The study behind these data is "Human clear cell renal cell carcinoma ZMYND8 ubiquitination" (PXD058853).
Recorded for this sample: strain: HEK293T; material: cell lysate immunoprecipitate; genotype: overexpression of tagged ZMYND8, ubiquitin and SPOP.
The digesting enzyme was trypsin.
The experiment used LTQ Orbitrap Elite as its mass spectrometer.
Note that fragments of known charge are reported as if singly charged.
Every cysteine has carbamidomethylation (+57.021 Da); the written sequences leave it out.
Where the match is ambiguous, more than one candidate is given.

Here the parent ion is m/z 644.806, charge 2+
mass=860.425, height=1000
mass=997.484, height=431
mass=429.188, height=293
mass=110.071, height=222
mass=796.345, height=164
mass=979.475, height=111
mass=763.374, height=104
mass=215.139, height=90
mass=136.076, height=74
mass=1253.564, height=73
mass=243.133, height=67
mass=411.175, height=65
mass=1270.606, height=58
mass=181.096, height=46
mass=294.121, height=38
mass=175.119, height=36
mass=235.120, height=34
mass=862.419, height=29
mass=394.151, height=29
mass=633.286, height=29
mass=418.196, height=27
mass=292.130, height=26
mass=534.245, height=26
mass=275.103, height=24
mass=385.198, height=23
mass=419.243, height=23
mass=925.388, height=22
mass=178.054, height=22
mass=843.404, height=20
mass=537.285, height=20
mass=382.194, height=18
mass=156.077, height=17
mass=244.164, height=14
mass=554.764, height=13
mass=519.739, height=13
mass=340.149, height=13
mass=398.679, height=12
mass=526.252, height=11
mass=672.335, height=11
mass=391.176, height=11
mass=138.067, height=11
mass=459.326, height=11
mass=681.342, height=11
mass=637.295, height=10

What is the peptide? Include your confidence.
YQHPPEYGAAR - almost certain

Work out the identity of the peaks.
860.43 -> y8, 997.48 -> y9, 429.19 -> b3, 110.07 -> imm(H), 979.48 -> y9-H2O, 763.37 -> y7, 136.08 -> imm(Y), 411.18 -> b3-H2O, 175.12 -> y1, 235.12 -> internal HP, 292.13 -> b2, 275.10 -> b2-NH3, 843.40 -> y8-NH3, 537.29 -> y5, 382.19 -> y7++, 554.76 -> y10-NH3++

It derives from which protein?
Angiomotin (AMOT, Q4VCS5), residues 281 to 291.

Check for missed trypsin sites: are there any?
Zero missed sites.

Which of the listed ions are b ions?
b2 and b3.